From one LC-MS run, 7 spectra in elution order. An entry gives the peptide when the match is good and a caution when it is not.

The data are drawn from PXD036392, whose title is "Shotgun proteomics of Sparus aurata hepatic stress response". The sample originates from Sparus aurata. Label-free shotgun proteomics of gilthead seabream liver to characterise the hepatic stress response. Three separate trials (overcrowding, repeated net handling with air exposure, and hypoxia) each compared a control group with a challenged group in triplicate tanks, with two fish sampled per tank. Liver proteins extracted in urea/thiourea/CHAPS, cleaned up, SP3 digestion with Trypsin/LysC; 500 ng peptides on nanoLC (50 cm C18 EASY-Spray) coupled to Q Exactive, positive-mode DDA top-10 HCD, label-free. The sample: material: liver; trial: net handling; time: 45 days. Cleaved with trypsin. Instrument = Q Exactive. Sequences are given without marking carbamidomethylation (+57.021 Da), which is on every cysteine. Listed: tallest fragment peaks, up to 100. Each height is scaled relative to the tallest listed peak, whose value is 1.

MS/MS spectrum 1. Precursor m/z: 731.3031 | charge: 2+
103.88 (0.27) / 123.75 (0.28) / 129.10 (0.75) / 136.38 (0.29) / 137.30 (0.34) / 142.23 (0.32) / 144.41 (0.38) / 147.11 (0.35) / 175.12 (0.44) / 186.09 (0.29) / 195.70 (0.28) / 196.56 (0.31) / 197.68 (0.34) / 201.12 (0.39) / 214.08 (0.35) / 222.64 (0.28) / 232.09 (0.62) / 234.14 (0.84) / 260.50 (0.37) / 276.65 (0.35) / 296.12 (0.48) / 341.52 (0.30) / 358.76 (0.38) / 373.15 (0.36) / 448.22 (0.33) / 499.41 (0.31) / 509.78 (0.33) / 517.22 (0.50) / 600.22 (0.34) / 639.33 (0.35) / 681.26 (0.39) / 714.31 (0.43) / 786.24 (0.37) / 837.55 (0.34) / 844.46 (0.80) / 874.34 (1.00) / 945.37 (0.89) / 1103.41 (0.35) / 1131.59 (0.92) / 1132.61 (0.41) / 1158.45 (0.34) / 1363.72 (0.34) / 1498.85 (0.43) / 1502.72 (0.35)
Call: [+42.0106]-STTNAACEGMYSK
Reliability: strong
Formula: C58H92N16O24S2
From protein: CD209 antigen-like protein C (LOC115577058, A0A671TGU2)
Marked peaks: 129.10 y1-H2O | 147.11 y1 | 234.14 y2 | 517.22 b5 | 714.31 y6 | 874.34 y7 | 945.37 y8

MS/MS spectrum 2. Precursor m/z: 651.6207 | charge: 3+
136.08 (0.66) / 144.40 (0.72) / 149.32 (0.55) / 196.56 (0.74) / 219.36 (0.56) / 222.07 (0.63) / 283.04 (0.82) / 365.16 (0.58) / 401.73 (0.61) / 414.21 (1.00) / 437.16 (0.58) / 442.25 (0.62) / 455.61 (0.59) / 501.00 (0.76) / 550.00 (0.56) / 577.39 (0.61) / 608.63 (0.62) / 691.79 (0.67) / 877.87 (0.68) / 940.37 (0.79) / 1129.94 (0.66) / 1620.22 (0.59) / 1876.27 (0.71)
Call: YGDFRADDADEFGYRR
Reliability: weak
Marked peaks: 136.08 imm. Y | 414.21 y6++ | 940.37 b8

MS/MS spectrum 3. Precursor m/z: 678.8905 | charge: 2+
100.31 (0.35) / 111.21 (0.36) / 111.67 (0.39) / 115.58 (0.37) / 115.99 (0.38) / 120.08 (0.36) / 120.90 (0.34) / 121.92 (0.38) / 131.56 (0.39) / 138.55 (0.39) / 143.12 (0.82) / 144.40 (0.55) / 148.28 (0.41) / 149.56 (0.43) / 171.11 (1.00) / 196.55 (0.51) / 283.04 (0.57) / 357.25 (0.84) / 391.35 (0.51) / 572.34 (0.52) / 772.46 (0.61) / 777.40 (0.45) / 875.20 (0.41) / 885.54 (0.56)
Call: VAAETLSLSQPLK
Reliability: strong
Formula: C60H105N15O20
From protein: Septin (SEPTIN8, A0A671YAC4)
Marked peaks: 143.12 a2 | 171.11 b2 | 357.25 y3 | 572.34 y5 | 772.46 y7 | 885.54 y8

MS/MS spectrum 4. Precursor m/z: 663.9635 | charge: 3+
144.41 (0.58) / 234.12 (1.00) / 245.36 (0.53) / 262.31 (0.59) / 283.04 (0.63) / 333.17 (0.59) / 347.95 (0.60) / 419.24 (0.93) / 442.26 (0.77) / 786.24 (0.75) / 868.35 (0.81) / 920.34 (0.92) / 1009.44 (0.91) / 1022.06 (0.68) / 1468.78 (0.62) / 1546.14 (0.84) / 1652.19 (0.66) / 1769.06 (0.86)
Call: WHSAAEEGLSDCEVFPR
Reliability: weak
Marked peaks: 419.24 y3 | 868.35 b8 | 1009.44 y8

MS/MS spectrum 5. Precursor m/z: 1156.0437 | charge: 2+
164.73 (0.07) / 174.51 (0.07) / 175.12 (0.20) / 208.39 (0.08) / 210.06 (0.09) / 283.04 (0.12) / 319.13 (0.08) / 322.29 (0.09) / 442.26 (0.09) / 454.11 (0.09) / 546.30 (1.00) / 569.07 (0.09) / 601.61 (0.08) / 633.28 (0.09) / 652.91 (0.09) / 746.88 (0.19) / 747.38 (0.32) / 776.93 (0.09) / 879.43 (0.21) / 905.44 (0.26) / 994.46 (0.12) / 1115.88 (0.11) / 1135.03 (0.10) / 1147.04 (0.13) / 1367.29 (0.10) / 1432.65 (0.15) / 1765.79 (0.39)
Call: GLSEDTTDQTLRDAFDGATAAR
Reliability: strong
Formula: C94H151N29O39
From protein: Nucleolin (ncl, A0A671Z3U5)
Marked peaks: 175.12 y1 | 546.30 y6 | 746.88 y14++ | 747.38 y14++ isotope | 879.43 y9 | 905.44 y17++ | 994.46 y10 | 1147.04 parent-H2O++ | 1432.65 b13 | 1765.79 b16

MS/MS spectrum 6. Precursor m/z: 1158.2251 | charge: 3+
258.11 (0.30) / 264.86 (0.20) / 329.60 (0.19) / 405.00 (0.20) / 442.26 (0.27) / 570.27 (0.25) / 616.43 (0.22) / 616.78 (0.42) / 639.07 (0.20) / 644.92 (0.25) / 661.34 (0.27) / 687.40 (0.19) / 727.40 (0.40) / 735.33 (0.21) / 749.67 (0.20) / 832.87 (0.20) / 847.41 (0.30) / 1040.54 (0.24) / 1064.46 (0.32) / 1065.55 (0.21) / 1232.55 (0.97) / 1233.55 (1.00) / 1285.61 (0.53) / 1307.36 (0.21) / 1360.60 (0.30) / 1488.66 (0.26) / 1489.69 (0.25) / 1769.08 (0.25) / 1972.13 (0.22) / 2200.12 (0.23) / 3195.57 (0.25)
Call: EQVSALVENAVGGQSMGTLIQQPAGCGEQNMIR
Reliability: strong
Formula: C142H238N44O51S3
Marked peaks: 258.11 b2 | 616.78 y11++ | 661.34 y5 | 727.40 b7 | 847.41 y7 | 1064.46 y9 | 1232.55 y11 | 1233.55 y11 isotope | 1360.60 y12 | 1488.66 y13

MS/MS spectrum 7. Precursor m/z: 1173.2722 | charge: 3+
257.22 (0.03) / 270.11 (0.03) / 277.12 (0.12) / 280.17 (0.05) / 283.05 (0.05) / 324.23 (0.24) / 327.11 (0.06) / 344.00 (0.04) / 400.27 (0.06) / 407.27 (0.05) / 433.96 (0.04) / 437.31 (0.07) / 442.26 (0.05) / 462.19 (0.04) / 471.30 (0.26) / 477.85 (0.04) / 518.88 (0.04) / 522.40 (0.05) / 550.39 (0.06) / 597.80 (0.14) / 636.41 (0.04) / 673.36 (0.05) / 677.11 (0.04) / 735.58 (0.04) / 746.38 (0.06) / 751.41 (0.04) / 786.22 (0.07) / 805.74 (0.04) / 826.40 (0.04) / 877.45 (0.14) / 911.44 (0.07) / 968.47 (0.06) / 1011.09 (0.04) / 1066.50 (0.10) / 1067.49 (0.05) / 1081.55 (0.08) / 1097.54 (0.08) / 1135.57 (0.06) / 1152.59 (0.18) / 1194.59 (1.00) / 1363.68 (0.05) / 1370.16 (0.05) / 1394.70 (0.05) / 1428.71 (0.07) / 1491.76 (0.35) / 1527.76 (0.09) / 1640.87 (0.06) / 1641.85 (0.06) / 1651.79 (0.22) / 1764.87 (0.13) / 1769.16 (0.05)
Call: ILPLLTENQDGLAFEVICPSIPGYGFSDAPRK
Reliability: strong
Formula: C160H249N39O48S
From protein: Epoxide hydrolase 1 (LOC115596303, A0A671YVR0)
Marked peaks: 277.12 int FE | 324.23 b3 | 400.27 y3 | 437.31 b4 | 471.30 y4 | 522.40 a5 | 550.39 b5 | 597.80 y11++ | 673.36 y6 | 746.38 y14++ | 826.40 y15++ | 877.45 y8 | 1097.54 y10 | 1135.57 y31+++ | 1194.59 y11 | 1394.70 y13 | 1491.76 y14 | 1651.79 y15 | 1764.87 y16